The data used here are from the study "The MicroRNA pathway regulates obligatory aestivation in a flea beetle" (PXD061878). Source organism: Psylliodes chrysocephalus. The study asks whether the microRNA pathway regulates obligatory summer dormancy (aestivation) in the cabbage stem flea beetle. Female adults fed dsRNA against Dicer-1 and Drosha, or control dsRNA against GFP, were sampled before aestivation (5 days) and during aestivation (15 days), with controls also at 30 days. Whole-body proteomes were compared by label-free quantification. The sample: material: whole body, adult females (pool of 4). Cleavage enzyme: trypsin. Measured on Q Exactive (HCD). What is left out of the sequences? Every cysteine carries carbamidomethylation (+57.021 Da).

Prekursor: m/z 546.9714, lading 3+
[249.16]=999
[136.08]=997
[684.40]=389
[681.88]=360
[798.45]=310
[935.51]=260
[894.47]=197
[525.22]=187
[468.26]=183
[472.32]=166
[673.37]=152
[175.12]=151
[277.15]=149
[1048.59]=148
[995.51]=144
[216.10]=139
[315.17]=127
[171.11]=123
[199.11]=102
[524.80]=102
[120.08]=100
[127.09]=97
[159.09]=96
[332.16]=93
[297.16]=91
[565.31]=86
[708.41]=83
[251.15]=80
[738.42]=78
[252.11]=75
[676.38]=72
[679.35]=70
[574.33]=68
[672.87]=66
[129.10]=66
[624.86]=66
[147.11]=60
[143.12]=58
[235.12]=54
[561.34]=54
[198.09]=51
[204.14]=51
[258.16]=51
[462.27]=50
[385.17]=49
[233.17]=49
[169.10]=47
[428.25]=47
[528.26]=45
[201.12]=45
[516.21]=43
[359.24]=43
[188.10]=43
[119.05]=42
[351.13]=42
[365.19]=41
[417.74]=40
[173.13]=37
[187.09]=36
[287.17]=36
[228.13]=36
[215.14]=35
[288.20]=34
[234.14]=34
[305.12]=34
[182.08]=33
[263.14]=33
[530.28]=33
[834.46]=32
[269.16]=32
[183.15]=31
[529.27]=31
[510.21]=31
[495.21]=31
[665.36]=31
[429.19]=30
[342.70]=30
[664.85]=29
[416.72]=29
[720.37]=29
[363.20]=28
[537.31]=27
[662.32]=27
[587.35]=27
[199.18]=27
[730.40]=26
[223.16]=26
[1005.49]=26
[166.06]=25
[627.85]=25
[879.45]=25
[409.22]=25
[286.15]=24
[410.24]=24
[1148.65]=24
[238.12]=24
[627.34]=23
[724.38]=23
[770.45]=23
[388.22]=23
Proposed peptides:
#1 YINTVLHNPDLALR	secure
Modifications: none
Molecular formula: C74H119N21O21
Share of listed intensity explained: 63%
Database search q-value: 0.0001
Species: Psylliodes chrysocephalus
Measured neutral mass: 1637.892 Da
Order taken from the database: none
Peak assignments: 175.12 y1+; 288.20 y2+; 359.24 y3+; 472.32 y4+; 587.35 y5+; 684.40 y6+; 342.70 y6++; 798.45 y7+; 935.51 y8+; 468.26 y8++; 1048.59 y9+; 524.80 y9++; 574.33 y10++; 624.86 y11++; 681.88 y12++; 738.42 y13++; 277.15 b2+; 672.87 y12-H2O++; 673.37 y12-NH3++; 724.38 b13-NH3++; 249.16 a2+; 363.20 a3+; 173.13 internal TV-CO; 188.10 internal NT-CO; 198.09 internal NT-H2O; 201.12 internal TV; 216.10 internal NT; 223.16 internal LH-CO; 228.13 internal IN; 251.15 internal LH; 252.11 internal HN; 297.16 internal NTV-H2O; 315.17 internal NTV; 365.19 internal LHN; 428.25 internal INTV; 136.08 imm. Y